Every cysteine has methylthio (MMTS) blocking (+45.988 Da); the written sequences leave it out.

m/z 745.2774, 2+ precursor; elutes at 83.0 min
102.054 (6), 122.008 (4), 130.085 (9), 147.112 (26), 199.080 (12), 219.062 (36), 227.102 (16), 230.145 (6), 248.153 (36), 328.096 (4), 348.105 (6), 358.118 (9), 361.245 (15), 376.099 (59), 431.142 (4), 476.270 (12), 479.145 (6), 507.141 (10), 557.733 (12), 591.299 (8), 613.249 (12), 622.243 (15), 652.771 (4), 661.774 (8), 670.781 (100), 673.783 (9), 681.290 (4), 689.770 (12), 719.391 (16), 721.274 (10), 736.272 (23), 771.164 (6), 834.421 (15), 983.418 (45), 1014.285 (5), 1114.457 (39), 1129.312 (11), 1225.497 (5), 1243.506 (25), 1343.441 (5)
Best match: CPEMCDKDDLTK (confidence 0.99)
PTMs: only the fixed ones; Chemical formula: C57H96N14O22S5; Calculated monoisotopic mass: 1488.5427 Da; Error: -1.7 ppm; Matched intensity: 81%; Cleavages seen: 10 of 11; Protein match: Sushi domain-containing protein (HPBE_LOCUS4422, A0A183FDR1); Position in protein: 145-156; Taxon: Heligmosomoides polygyrus; Neutral mass: 1488.540 Da
Fragment assignments: 102.054: imm E, 122.008: a1, 130.085: y1-NH3, 147.112: y1, 219.062: a2, 227.102: internal PE, 348.105: a3, 361.245: y3, 376.099: b3, 476.270: y4, 479.145: a4, 507.141: b4, 557.733: y9++, 591.299: y5, 613.249: y10-H2O++, 661.774: y11-H2O++, 670.781: y11++, 719.391: y6, 736.272: precursor-H2O++, 771.164: b6, 834.421: y7, 983.418: y8, 1014.285: b8, 1114.457: y9, 1129.312: b9, 1225.497: y10-H2O, 1243.506: y10, 1343.441: b11

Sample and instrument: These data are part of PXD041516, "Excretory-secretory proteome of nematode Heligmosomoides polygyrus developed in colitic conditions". The sample under study is from Heligmosomoides polygyrus bakeri. Conditions of this sample: material: excretory-secretory products; time: L4 stage (6 days post infection). Digestion was done with trypsin. Data were collected on LTQ Orbitrap Elite.